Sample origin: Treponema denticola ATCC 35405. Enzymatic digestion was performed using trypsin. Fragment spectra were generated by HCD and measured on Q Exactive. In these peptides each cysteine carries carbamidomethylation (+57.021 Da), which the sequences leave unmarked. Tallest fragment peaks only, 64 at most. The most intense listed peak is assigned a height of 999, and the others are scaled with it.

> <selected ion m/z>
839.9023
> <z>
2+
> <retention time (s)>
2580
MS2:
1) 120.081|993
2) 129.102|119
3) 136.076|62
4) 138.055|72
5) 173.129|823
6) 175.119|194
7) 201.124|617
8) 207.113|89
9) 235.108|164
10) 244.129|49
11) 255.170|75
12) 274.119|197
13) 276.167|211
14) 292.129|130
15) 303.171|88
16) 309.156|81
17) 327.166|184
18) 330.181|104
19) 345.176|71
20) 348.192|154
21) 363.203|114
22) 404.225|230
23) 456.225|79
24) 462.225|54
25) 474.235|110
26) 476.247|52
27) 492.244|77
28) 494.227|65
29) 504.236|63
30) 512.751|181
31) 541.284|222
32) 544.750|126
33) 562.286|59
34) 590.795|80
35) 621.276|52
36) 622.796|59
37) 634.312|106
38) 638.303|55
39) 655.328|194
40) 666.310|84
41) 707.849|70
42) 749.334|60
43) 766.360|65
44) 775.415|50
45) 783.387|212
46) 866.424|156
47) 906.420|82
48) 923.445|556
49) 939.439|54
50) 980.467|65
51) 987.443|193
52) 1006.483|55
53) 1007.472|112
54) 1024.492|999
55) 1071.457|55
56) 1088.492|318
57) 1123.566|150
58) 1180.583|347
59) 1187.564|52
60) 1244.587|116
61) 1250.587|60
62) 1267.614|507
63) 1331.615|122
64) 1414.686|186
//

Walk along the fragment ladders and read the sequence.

The neutral mass calculated from the precursor m/z 839.9023 and charge 2+ is 1677.790 Da.

y ladder, read from the C-terminal end, beginning with water plus a proton (19.018):
y1 175.119: +156.101 = R
y2 276.167: +101.048 = T
y3 404.225: +128.058 = Q
y4 541.284: +137.059 = H
y5 655.328: +114.044 = N
y6 783.387: +128.059 = Q
y8 987.443: +204.056 = a gap that fits G + M(+15.99) (order open)
y9 1088.492: +101.049 = T
y10 1187.564: +99.072 = V
y11 1244.587: +57.023 = G
y12 1331.615: +87.028 = S
Going from the last y ion to the whole peptide (MH+): 347.18 = a stretch of undetermined residues

b fragments, read from the N-terminus, starting with one proton (1.007):
b2 201.124: +200.117 = a gap that fits L/I + S, or T + V (order open)
b3 348.192: +147.068 = F
b5 492.244: +144.052 = a gap that fits G + S (order open)

These steps get as far as {200.117}FSGVT{204.056}QNHQTR, leaving the gaps open.

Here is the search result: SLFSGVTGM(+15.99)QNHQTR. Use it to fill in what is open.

Gap 200.117 -> SL (200.116)
Gap 204.056 -> GM(+15.99) (204.057)
Its calculated mass is 1677.789 Da, and the precursor gives 1677.790.

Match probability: 99%
Labelled peaks: 175.119 y(1)+; 276.167 y(2)+; 404.225 y(3)+; 541.284 y(4)+; 655.328 y(5)+; 783.387 y(6)+; 987.443 y(8)+; 494.227 y(8)++; 1088.492 y(9)+; 544.750 y(9)++; 1187.564 y(10)+; 1244.587 y(11)+; 622.796 y(11)++; 1331.615 y(12)+; 666.310 y(12)++; 201.124 b(2)+; 348.192 b(3)+; 492.244 b(5)+; 766.360 y(6)-NH3+; 866.424 y(7)-CH4SO+; 923.445 y(8)-CH4SO+; 462.225 y(8)-CH4SO++; 1024.492 y(9)-CH4SO+; 1071.457 y(9)-NH3+; 512.751 y(9)-CH4SO++; 1123.566 y(10)-CH4SO+; 1180.583 y(11)-CH4SO+; 590.795 y(11)-CH4SO++; 1267.614 y(12)-CH4SO+; 634.312 y(12)-CH4SO++; 1414.686 y(13)-CH4SO+; 330.181 b(3)-H2O+; 474.235 b(5)-H2O+; 173.129 a(2)+; 207.113 internal-FS-CO; 235.108 internal-FS; 244.129 internal-SGV; 274.119 internal-FSG-H2O; 292.129 internal-FSG; 345.176 internal-SGVT; 120.081 imm. F